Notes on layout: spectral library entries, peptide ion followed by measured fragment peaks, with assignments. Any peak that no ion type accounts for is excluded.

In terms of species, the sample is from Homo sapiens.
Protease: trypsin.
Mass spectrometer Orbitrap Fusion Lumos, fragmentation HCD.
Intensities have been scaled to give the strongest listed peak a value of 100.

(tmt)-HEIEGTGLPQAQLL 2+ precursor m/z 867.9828
110.071 (4)[Imm-H] 198.123 (7)[internal PQ-28]
200.103 (11)[internal QA] 226.118 (42)[internal PQ]
230.170 (20)[whole tag] 245.185 (3)[y2]
297.155 (24)[internal PQA] 367.230 (8)[b1]
425.214 (21)[internal PQAQ] 468.244 (18)[b7-18^2]
477.248 (21)[b7^2] 496.272 (15)[b2]
533.791 (5)[b8^2] 538.301 (5)[internal PQAQL]
581.361 (3)[a3] 582.322 (4)[b9^2]
609.357 (13)[b3] 681.863 (5)[b11^2]
738.399 (21)[b4] 795.419 (7)[b5]
896.467 (10)[b6] 925.493 (4)[a7]
935.481 (11)[b7-18] 953.489 (64)[b7]
1038.577 (39)[a8] 1048.568 (7)[b8-18]
1066.572 (100)[b8] 1291.686 (5)[b10]
Certainty: 99%

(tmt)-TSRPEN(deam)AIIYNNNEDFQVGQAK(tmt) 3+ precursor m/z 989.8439
120.081 (6)[Imm-F] 136.075 (8)[Imm-Y]
230.170 (37)[whole tag] 331.219 (7)[b1]
376.276 (36)[y1] 447.313 (47)[y2]
458.240 (37)[b6^2] 493.760 (16)[b7^2]
550.304 (25)[b8^2] 558.342 (7)[y3-17]
575.369 (13)[y3] 606.841 (37)[b9^2]
632.392 (100)[y4] 688.372 (11)[b10^2]
731.462 (54)[y5] 745.397 (13)[b11^2]
745.897 (21)[b11^2 M+1] 802.428 (10)[b12^2]
842.494 (9)[y6-17] 859.515 (20)[y6]
915.464 (34)[b6] 923.950 (9)[b14^2]
969.481 (7)[b7-17] 972.973 (14)[b15-17^2]
973.467 (20)[b15-17^2 M+1] 981.486 (18)[b15^2]
986.513 (11)[b7] 1006.592 (16)[y7]
1099.595 (19)[b8] 1121.630 (9)[y8]
1212.673 (15)[b9]
Certainty: 95%

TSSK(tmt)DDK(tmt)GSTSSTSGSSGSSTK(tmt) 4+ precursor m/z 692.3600
145.061 (15)[internal GS] 161.092 (12)[a2]
171.076 (15)[b2-18] 189.086 (12)[b2]
230.170 (56)[whole tag] 308.187 (18)[b4-18^2]
376.276 (79)[y1] 477.324 (97)[y2]
564.355 (100)[y3] 610.850 (22)[b7^2]
615.363 (13)[b4-18] 639.358 (16)[b8^2]
651.387 (53)[y4] 682.877 (26)[b9^2]
690.393 (14)[y5-18] 708.408 (91)[y5]
724.393 (15)[b10-18^2] 733.399 (14)[b10^2]
748.402 (19)[b5] 767.909 (29)[b11-18^2]
776.915 (36)[b11^2] 795.439 (36)[y6]
811.427 (30)[b12-18^2] 820.432 (40)[b12^2]
861.947 (29)[b13-18^2] 863.436 (26)[b6]
870.956 (26)[b13^2] 905.471 (24)[b14-18^2]
914.471 (23)[b14^2] 933.982 (13)[b15-18^2]
942.980 (40)[b15^2] 977.487 (16)[b16-18^2]
986.496 (24)[b16^2] 1030.010 (13)[b17^2]
Certainty: 99%

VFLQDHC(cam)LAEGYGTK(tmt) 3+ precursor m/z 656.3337
110.071 (17)[Imm-H] 120.080 (35)[Imm-F]
136.075 (61)[Imm-Y] 201.086 (4)[internal AE]
219.149 (39)[a2] 230.170 (35)[whole tag]
247.143 (15)[b2] 253.092 (4)[internal DH]
258.108 (5)[internal AEG] 258.671 (11)[y3-18^2]
298.098 (5)[internal HC(cam)] 340.204 (5)[y4-18^2]
376.276 (45)[y1] 413.123 (7)[internal DHC(cam)]
477.324 (31)[y2] 482.217 (4)[internal HC(cam)LA]
494.235 (4)[internal LQDH] 516.334 (19)[y3-18]
534.255 (6)[b9-17^2] 534.345 (100)[y3]
697.410 (15)[y4] 736.417 (8)[y5-18]
740.377 (10)[b6] 754.430 (31)[y5]
865.463 (8)[y6-18] 872.407 (6)[a7]
883.471 (12)[y6] 900.404 (19)[b7]
936.497 (4)[y7-18] 954.508 (10)[y7]
1013.488 (15)[b8] 1084.527 (9)[b9]
1213.566 (5)[b10] 1227.632 (4)[y9]
1270.586 (7)[b11]
Certainty: 99%

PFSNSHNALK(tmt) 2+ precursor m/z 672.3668
110.071 (19)[Imm-H] 120.081 (7)[Imm-F]
217.133 (34)[a2] 225.097 (8)[internal SH]
230.170 (44)[whole tag] 245.128 (18)[b2]
252.109 (7)[internal HN] 323.145 (5)[internal HNA]
332.161 (14)[b3] 339.141 (7)[internal NSH]
376.275 (80)[y1] 406.254 (22)[y5^2]
426.174 (7)[internal SNSH] 428.193 (5)[b8^2]
446.205 (8)[b4] 449.768 (10)[y6^2]
489.359 (62)[y2] 506.791 (8)[y7^2]
515.226 (8)[b5-18] 533.230 (6)[b5]
541.791 (12)[y8-17^2] 550.305 (20)[y8^2]
560.396 (73)[y3] 623.839 (13)[y9^2]
642.299 (14)[a6] 652.280 (7)[b6-18]
657.411 (12)[y4-17] 663.367 (10)[p-18^2]
663.856 (21)[p-17^2] 670.290 (9)[b6]
674.440 (100)[y4] 784.333 (10)[b7]
811.498 (39)[y5] 855.373 (9)[b8]
880.521 (6)[y6-18] 898.534 (18)[y6]
968.454 (5)[b9] 1012.579 (6)[y7]
1082.581 (5)[y8-17] 1099.599 (13)[y8]
Certainty: 99%